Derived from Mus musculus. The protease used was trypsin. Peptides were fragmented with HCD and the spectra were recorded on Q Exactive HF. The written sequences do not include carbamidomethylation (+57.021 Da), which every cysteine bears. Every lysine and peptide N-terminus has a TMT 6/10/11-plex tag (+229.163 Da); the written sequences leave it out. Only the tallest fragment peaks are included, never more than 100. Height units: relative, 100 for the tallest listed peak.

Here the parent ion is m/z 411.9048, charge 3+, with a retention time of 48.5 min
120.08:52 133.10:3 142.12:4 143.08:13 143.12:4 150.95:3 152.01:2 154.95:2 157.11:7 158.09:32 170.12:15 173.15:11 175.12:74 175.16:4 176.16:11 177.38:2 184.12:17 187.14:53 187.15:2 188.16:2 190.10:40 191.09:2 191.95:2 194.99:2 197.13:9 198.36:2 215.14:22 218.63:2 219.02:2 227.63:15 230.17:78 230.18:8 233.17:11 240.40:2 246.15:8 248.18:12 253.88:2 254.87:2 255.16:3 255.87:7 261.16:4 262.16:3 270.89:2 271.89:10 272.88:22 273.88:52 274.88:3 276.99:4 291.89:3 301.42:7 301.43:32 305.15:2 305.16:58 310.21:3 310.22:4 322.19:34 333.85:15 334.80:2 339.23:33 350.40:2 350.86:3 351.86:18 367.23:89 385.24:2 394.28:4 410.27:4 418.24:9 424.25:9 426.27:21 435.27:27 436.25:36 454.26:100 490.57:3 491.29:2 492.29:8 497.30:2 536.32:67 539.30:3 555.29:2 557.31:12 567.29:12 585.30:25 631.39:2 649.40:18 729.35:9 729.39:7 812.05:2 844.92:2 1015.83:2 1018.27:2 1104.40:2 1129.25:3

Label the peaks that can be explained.
  454.26 b2
  367.23 b1
  230.17 whole tag
  175.12 y1
  536.32 y4
  305.16 y2-NH3
  187.14 internal LT-CO
  120.08 immonium F
  436.25 b2-H2O
  322.19 y2
  339.23 a1
  158.09 y1-NH3
  435.27 y3
  585.30 b3
  215.14 internal LT
  426.27 a2
  649.40 y5
  184.12 b1++
  227.63 b2++
  557.31 a3
  567.29 b3-H2O
  233.17 internal IF-CO
  197.13 internal LT-H2O
  418.24 y3-NH3
  157.11 y1-H2O
  261.16 internal IF
  631.39 y5-H2O
  218.63 b2-H2O++

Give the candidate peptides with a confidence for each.
  HSMLTIFR - secure, 99%

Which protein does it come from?
1-acyl-sn-glycerol-3-phosphate acyltransferase alpha (Agpat1, O35083), residues 254 to 261.

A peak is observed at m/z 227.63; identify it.
mz=227.63; ion=b2++; description=the first 2 residues (HS), charge 2+

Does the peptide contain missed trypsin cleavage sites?
Count: 0.